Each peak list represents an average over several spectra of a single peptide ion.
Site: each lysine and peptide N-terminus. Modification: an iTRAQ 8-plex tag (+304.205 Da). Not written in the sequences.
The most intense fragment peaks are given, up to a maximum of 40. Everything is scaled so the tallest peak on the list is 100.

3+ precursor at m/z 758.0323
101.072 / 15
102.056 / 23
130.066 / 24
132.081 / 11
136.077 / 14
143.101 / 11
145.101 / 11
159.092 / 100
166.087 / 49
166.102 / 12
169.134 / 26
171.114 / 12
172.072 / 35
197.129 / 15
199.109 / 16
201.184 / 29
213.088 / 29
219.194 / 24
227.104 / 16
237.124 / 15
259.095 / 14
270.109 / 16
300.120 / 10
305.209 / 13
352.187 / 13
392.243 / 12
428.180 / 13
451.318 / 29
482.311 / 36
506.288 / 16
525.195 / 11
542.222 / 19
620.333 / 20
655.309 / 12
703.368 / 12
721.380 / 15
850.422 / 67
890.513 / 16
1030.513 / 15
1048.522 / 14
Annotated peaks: 166.087 = y1 | 237.124 = y2 | 392.243 = b1 | 506.288 = b2 | 620.333 = b3 | 721.380 = b4 | 850.422 = b5 | 1048.522 = b7 | 703.368 = b4-H2O | 1030.513 = b7-H2O | 300.120 = internal PDS | 428.180 = internal PDSQ | 542.222 = internal PDSQN | 655.309 = internal PDSQNL | 101.072 = imm. Q | 102.056 = imm. E | 159.092 = imm. W | 305.209 = intact tag
Best hit: SNNTEPTWFPDSQNLAF
Posterior probability: 99%
Theoretical neutral mass: 2271.0751 Da; Explained intensity: 51%; Protein match: Tol-Pal system protein TolB (tolB, P0A855); Residues: 288-304; Taxon: Escherichia coli

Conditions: This sample is of Escherichia coli origin. Fragmentation mode: HCD.